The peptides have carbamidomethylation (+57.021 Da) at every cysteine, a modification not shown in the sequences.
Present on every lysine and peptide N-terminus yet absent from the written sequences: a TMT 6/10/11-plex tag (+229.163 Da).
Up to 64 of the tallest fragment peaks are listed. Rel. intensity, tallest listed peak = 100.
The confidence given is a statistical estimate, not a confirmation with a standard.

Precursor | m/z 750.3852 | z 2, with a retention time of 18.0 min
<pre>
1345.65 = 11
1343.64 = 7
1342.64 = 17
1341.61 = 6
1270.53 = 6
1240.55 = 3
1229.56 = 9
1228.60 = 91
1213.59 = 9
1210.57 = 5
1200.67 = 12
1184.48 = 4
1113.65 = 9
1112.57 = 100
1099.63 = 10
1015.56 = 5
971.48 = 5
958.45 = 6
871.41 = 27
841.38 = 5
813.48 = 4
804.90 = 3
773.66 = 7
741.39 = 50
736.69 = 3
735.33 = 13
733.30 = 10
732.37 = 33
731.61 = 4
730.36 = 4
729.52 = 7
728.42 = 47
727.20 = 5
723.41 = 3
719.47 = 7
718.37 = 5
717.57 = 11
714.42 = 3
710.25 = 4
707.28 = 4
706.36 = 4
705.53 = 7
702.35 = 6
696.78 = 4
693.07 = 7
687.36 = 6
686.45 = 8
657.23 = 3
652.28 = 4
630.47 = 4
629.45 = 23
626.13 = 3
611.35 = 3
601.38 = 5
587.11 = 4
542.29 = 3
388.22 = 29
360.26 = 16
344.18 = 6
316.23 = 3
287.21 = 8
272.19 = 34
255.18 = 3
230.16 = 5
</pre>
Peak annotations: [(255.18, "y2-NH3"), (272.19, "y2"), (287.21, "b1"), (344.18, "y6++"), (360.26, "a2"), (388.22, "b2"), (542.29, "b4"), (601.38, "a5"), (611.35, "b5-H2O"), (629.45, "b5"), (741.39, "parent-H2O++"), (813.48, "b7"), (871.41, "y8"), (958.45, "y9"), (971.48, "b9"), (1015.56, "y10"), (1099.63, "b10"), (1112.57, "y11"), (1113.65, "y11 isotope"), (1200.67, "a11"), (1210.57, "b11-H2O"), (1213.59, "y12"), (1228.60, "b11"), (1229.56, "b11 isotope")]
Suggested sequence: GTPGSPSGTQEPR
How sure: 0.99
Lower-ranked matches: none found
PTMs: only the fixed ones
Formula: C59[13C]4H103N18[15N]O23
Matched intensity: 61%
Bonds covered: 9 of 12
Observed mass: 1498.756 Da
Residues whose order the peaks leave open: P6-S7, G8-T9, P12-R13

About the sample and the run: Species sampled: Homo sapiens. Conditions of this sample: fraction: 5. Enzyme used for proteolysis: trypsin. Fragmentation was carried out by CID, with Orbitrap Fusion Lumos as the instrument. Fragment m/z values are accurate only to about 0.5.